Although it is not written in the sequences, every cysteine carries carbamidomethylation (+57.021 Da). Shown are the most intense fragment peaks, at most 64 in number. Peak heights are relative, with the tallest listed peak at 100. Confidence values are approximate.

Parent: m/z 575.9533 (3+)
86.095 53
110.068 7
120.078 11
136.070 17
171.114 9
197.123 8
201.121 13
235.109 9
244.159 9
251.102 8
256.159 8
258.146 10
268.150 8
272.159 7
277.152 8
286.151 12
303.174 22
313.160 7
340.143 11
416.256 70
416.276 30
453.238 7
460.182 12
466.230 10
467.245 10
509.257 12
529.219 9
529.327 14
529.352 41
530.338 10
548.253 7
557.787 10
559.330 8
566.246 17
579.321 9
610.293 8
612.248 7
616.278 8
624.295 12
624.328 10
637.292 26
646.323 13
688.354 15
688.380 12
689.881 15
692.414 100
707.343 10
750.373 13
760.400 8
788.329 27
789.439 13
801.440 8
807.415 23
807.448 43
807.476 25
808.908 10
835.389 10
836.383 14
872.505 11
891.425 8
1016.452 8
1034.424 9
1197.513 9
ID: VAECSTGTLDYILQR
Conf.: 0.99
Calculated mass: 1724.8403 Da | Error: -1.3 ppm | Explained intensity: 43% | Bonds covered: 7 of 14 | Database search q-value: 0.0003 | From protein: Alpha-ketoglutarate-dependent dioxygenase FTO (FTO, Q9C0B1) | Location: 323-337 | Stretches of unproven order: V1-A2, E3-C4, S5-L9, Q14-R15
Peaks accounted for: 86.095 (imm. L/I), 171.114 (b2+), 272.159 (a3+), 286.151 (y2-NH3+), 303.174 (y2+), 416.256 (y3+), 460.182 (b4+), 529.352 (y4+), 692.414 (y5+), 788.329 (b8-H2O+), 789.439 (y6-H2O+), 807.448 (y6+), 1016.452 (b10-H2O+), 1197.513 (b11+)

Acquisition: The biological source of the sample is Homo sapiens. Recorded for this sample: strain: 414C2 induced pluripotent stem cell line; material: cells. The digesting enzyme was trypsin. Acquisition was done on TripleTOF 5600.